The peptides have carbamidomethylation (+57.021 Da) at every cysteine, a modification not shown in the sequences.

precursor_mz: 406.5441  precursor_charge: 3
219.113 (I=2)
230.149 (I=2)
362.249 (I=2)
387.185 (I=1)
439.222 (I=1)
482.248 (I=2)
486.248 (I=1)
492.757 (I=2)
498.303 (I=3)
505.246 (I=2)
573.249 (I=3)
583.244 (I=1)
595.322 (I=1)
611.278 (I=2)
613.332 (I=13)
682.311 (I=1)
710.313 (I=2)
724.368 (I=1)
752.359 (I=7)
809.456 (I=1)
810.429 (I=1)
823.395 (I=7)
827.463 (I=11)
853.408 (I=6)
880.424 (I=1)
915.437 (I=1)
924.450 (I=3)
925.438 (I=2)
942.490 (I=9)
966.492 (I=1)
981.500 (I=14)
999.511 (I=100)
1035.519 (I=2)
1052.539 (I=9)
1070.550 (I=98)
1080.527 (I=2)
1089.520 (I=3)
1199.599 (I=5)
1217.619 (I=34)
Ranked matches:
1. FAGDK(hib)DHLTK	0.90
Elemental formula: C54H84N14O18 | Calculated monoisotopic mass: 1216.6088 Da | Precursor mass error: +1.4 ppm | Intensity explained: 83% | Bond coverage: 6 of 9 | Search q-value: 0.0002 | Neutral mass: 1216.610 Da
What each peak is: 219.113 b2, 230.149 y2-18, 387.185 int(GDK(hib)), 498.303 y4, 595.322 y5-18, 613.332 y5, 809.456 y6-18, 810.429 y6-17, 827.463 y6, 942.490 y7, 981.500 y8-18, 999.511 y8, 1052.539 y9-18, 1070.550 y9, 1217.619 parent

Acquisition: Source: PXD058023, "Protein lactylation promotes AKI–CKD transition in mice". The sample was prepared from Mus musculus. Recorded for this sample: material: kidney. Protease: trypsin. What were the spectra measured on? timsTOF Pro. Where isotope peaks gave a fragment's charge, it was converted to its singly charged m/z.